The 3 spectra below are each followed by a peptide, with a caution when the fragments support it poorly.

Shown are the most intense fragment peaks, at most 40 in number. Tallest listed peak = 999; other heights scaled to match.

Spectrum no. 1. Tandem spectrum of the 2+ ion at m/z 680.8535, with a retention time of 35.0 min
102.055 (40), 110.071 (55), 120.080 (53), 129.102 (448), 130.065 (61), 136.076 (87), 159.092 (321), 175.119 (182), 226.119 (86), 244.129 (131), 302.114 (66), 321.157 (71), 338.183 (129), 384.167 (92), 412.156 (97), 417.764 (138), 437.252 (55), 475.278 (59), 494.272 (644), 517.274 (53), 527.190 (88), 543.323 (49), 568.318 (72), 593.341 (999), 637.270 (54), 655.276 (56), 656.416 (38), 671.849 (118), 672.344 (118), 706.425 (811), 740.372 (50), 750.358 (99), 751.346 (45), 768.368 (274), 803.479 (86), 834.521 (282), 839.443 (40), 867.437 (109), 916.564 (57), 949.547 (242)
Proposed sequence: [Gln->pyro-Glu]-QNWDKIVGVYR
Confidence: 99%
Matched intensity: 82% | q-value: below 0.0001 | Stretches of unproven order: Q1-N2
Fragment assignments: {"136.076": "imm Y", "159.092": "imm W", "175.119": "y1", "244.129": "internal-DK", "302.114": "internal-WD", "321.157": "y2-NH3", "338.183": "y2", "384.167": "a3", "417.764": "y7++", "437.252": "y3", "475.278": "y8++", "494.272": "y4", "527.190": "b4", "568.318": "y9++", "593.341": "y5", "637.270": "b5-H2O", "671.849": "prec-H2O++", "672.344": "prec-NH3++", "706.425": "y6", "740.372": "a6", "750.358": "b6-H2O", "751.346": "b6-NH3", "768.368": "b6", "834.521": "y7", "839.443": "a7", "867.437": "b7", "949.547": "y8"}

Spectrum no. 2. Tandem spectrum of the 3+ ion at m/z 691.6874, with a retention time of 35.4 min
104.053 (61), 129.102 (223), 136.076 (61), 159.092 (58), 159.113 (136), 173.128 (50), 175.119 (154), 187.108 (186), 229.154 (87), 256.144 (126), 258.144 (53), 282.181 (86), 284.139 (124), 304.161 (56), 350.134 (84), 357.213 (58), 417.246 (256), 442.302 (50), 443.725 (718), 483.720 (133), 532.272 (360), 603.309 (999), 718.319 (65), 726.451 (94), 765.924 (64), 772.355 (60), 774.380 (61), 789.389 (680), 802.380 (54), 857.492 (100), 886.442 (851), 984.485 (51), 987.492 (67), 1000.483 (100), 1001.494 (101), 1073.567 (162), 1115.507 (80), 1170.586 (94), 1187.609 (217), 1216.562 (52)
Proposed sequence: VSLGLKQMTDNPWADIER
Confidence: 99%
Matched intensity: 87% | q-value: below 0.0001 | Stretches of unproven order: L3-G4, K6-Q7
Fragment assignments: {"104.053": "imm M", "159.092": "imm W", "159.113": "a2", "175.119": "y1", "187.108": "b2", "256.144": "internal-PW-CO", "258.144": "internal-SLG", "282.181": "b3-H2O", "284.139": "internal-PW", "304.161": "y2", "357.213": "b4", "417.246": "y3", "443.725": "y7++", "532.272": "y4", "603.309": "y5", "726.451": "b7", "772.355": "y6-NH3", "789.389": "y6", "802.380": "y13++", "857.492": "b8", "886.442": "y7", "987.492": "y17++", "1000.483": "y8", "1001.494": "y8 isotope", "1073.567": "b10", "1115.507": "y9", "1170.586": "b11-NH3", "1187.609": "b11", "1216.562": "y10"}

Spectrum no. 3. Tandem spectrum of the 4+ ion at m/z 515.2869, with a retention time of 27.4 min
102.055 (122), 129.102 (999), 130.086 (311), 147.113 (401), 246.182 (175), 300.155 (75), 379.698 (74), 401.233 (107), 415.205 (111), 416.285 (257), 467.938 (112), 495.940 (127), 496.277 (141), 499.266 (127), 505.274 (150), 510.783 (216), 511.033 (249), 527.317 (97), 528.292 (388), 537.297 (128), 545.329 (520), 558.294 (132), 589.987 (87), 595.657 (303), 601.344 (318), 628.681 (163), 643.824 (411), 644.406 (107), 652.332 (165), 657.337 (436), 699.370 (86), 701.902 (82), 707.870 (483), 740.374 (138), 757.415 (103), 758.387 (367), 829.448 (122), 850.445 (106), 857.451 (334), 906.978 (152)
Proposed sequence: [Gln->pyro-Glu]-QRFLETVKEGDKVEGIVK
Confidence: 50%
Runners-up: [Gln->pyro-Glu]-QRFLETVKEGDKVEGLVK, probability 50%
The sequence fits with Ile and with Leu.
Fragment assignments for the first candidate: {"102.055": "imm E", "129.102": "y1-H2O", "130.086": "y1-NH3", "147.113": "y1", "246.182": "y2", "300.155": "internal-EGI", "379.698": "b6++", "401.233": "y11+++", "415.205": "b3", "416.285": "y4", "467.938": "y13+++", "505.274": "b13+++", "510.783": "prec-H2O++++", "511.033": "prec-NH3++++", "527.317": "y5-H2O", "528.292": "b4", "537.297": "y10++", "545.329": "y5", "601.344": "y11++", "643.824": "b11++", "644.406": "y6", "657.337": "b5", "699.370": "b12-NH3++", "707.870": "b12++", "740.374": "b6-H2O", "757.415": "b13++", "758.387": "b6", "850.445": "b15++", "857.451": "b7", "906.978": "b16++"}

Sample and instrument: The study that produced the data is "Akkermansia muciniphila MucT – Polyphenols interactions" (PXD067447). Taxon: Akkermansia muciniphila ATCC BAA-835. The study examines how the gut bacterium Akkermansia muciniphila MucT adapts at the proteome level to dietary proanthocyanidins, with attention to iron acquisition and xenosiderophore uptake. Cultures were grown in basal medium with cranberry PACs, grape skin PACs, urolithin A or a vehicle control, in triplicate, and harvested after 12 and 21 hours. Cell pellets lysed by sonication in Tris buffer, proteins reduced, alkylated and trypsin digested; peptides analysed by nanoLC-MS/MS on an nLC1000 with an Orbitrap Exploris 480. Recorded for this sample: strain: MucT (ATCC BAA-835); material: cells; medium: basal medium; treatment: vehicle control; time: 12 h. Digestion: trypsin. Recorded with HCD fragmentation (instrument: Orbitrap Exploris 480).